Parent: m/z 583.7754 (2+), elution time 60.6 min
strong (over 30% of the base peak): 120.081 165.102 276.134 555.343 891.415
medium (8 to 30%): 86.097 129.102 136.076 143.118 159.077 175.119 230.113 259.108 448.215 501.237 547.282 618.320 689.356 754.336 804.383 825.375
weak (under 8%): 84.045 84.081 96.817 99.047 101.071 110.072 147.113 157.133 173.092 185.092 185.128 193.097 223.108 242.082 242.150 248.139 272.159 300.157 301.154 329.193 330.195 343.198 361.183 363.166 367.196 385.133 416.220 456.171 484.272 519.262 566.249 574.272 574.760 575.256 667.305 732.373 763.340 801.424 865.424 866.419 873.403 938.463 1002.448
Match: FQSDAAVSADR
How sure: 99%
Monoisotopic mass: 1165.5364 Da
Intensity explained: 53%
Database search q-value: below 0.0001
Neutral mass: 1165.536 Da
Order not shown by the fragments: F1-Q2, A9-D10
Matched peaks:
84.045  immonium Q-NH3
101.071  immonium Q
120.081  immonium F
159.077  SA internal
175.119  y1
242.150  AAV internal
248.139  a2
259.108  b2-NH3
276.134  b2
301.154  y6-NH3++
361.183  y3
363.166  b3
448.215  y4
501.237  y10-H2O++
547.282  y5
575.256  prec-NH3++
618.320  y6
689.356  y7
804.383  y8
873.403  y9-H2O
891.415  y9
1002.448  y10-NH3

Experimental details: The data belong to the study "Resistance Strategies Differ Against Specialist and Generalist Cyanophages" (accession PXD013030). Experimental condition: organism: Synechococcus; treatment: uninfected. The digesting enzyme was trypsin. Instrument used: Q Exactive. Fragmentation used: HCD.